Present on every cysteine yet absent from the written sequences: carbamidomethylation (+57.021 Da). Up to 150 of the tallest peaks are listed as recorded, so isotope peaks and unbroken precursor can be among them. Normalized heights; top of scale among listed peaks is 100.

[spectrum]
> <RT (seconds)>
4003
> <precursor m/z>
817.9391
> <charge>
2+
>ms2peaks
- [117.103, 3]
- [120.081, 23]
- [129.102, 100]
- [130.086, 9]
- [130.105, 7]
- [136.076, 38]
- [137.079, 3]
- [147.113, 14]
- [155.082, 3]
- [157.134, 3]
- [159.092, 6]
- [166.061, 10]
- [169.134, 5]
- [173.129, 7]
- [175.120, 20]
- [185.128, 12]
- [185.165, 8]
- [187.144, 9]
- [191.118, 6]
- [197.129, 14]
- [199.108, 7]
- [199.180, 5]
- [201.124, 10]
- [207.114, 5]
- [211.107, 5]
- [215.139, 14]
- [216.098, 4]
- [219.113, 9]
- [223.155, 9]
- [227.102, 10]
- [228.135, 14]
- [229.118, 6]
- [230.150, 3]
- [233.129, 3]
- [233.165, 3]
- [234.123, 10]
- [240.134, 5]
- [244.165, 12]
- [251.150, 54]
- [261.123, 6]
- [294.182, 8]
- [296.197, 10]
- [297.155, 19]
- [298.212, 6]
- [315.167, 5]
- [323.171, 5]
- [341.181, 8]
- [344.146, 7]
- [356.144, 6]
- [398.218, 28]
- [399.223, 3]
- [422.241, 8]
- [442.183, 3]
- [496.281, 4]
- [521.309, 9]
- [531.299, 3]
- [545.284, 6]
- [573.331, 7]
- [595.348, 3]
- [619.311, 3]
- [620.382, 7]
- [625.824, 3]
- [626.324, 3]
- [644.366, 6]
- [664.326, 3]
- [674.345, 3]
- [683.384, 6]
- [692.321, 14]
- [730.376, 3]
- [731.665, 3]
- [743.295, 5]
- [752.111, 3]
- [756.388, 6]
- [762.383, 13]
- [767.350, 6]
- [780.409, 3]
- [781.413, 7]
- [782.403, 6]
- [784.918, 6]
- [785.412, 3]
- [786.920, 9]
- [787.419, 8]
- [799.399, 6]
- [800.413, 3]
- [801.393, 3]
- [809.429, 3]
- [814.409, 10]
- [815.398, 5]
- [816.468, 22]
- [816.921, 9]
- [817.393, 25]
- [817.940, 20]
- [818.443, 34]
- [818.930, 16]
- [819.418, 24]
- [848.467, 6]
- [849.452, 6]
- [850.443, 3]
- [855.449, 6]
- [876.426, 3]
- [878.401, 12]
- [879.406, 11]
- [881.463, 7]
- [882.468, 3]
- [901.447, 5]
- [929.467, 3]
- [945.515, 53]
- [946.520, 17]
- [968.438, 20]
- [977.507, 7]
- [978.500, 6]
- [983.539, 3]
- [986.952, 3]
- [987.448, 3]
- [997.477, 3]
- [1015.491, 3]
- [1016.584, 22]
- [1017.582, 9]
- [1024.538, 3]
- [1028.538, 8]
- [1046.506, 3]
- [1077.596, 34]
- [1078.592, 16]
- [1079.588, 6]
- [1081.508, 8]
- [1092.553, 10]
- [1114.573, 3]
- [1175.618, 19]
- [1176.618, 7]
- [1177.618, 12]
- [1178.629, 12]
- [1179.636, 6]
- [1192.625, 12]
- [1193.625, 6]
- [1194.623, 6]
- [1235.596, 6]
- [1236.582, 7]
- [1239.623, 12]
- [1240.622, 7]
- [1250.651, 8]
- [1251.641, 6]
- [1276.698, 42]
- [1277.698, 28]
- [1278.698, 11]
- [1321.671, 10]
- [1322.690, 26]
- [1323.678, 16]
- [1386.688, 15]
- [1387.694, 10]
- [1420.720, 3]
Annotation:
129.10 y1-18
1276.70 y11
136.08 imm. Y
818.44 precursor(2+) M+1
1277.70 y11 M+1
120.08 imm. F
1016.58 y9
817.94 precursor(2+)
147.11 y1
1278.70 y11 M+2
1017.58 y9 M+1
521.31 y4
130.09 y1-17
341.18 b3-18
422.24 y3
294.18 y2
620.38 y5
130.11 y1-18 M+1
619.31 b5
1114.57 b10
137.08 imm. Y M+1
809.43 precursor-17(2+)
Best candidate: (fo)-TTKPYPADIVVQFK 35% or TTK(fo)PYPADIVVQFK 30% or TT(fo)KPYPADIVVQFK 5%
Observed mass: 1633.864 Da

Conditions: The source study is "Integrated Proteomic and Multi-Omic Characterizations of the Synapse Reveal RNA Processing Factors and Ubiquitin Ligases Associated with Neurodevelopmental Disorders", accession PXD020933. Organisms in this study: Homo sapiens and Mus musculus. Sample conditions: strain: hiPSC-derived induced neurons; material: induced neurons; time: 3 weeks; extract: postsynaptic density fraction. Peptides were generated by digestion with trypsin. Instrument and fragmentation method: Q Exactive, HCD.